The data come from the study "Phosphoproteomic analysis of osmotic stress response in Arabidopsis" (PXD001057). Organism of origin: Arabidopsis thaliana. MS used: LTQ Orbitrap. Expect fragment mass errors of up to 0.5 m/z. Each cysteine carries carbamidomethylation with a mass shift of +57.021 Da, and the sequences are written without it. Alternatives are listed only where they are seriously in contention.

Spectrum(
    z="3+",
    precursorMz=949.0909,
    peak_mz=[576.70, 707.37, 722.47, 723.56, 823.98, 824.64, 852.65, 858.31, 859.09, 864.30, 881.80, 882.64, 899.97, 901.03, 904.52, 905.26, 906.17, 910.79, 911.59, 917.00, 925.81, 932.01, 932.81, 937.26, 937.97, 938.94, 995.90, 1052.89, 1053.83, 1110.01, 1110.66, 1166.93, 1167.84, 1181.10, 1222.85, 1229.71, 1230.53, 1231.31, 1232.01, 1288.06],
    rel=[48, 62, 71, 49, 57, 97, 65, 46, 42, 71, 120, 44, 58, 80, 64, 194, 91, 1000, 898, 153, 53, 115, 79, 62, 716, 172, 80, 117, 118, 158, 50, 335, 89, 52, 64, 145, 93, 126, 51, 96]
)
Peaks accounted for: none
Candidates, best first: unknown
Observed mass: 2844.251 Da